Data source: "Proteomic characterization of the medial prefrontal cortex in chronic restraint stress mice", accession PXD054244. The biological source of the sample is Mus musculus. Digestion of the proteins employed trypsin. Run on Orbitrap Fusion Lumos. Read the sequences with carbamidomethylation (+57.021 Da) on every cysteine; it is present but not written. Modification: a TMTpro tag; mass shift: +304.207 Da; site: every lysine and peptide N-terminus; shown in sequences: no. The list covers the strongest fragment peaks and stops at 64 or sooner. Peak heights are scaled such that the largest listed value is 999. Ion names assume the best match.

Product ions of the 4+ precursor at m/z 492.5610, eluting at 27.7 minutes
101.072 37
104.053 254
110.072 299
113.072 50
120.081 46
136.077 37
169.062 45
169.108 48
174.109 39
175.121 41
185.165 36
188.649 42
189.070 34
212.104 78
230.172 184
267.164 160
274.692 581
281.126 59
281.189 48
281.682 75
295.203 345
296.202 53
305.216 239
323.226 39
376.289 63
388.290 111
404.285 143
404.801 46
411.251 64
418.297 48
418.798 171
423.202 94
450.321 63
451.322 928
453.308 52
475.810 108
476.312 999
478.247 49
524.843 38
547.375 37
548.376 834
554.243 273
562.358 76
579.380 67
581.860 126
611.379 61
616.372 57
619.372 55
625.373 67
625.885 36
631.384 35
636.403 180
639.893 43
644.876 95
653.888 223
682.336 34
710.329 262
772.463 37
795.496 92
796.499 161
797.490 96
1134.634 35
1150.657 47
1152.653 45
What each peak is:
451.322  y1 +K
548.376  y2 +P
274.692  y2^2
404.285  b1 +V
418.798  b2^2 +K
476.312  b3^2 +D
524.843  b4^2 +P
581.860  b5^2 +N
625.373  b6^2 +S
653.888  b7^2 +G
616.372  b6-H2O^2
644.876  b7-H2O^2
376.289  a1
212.104  internal-PN
305.216  tag ion
Leading candidate: VKDPNSGLPK
Certainty: near certain, 99%
Formula: C70[13C]21H154N16[15N]6O24
Mass error: +5.9 ppm
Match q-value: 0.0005
Protein: Drebrin-like protein (Dbnl, Q62418)
Species: Mus musculus
Observed mass: 1966.215 Da
Order not fixed by the main ion series: none